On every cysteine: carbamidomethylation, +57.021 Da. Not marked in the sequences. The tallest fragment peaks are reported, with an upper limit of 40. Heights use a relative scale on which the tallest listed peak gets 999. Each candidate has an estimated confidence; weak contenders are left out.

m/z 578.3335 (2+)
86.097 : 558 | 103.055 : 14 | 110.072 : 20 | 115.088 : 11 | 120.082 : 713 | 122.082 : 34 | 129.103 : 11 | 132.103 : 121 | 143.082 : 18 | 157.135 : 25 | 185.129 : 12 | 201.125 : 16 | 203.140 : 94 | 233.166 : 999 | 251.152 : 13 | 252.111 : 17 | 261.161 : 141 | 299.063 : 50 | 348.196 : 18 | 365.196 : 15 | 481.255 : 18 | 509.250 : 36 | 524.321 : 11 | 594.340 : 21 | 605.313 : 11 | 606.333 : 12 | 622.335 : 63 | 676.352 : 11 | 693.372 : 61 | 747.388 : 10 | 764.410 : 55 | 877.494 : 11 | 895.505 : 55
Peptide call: FISGLNHLAAL
Est. probability: 99%
PTMs: none | Chemical formula: C54H86N14O14 | Intensity explained: 87% | Cleavages seen: 5 of 10
Annotated peaks:
86.097,immonium L/I
110.072,immonium H
115.088,int(AA-CO)
120.082,immonium F
132.103,y1
143.082,int(AA)
185.129,y2-H2O
201.125,int(IS)
203.140,y2
233.166,a2
251.152,int(HL)
252.111,int(NH)
261.161,b2
348.196,b3
365.196,int(LNH)
524.321,y5
877.494,y9-H2O
895.505,y9

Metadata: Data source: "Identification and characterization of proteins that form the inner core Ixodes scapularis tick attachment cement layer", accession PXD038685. The study covers Ixodes scapularis and Oryctolagus cuniculus. Recorded for this sample: extract: urea protein extract, trypsin digest. The protein sample was treated with trypsin for digestion. Acquisition was done on Q Exactive HF.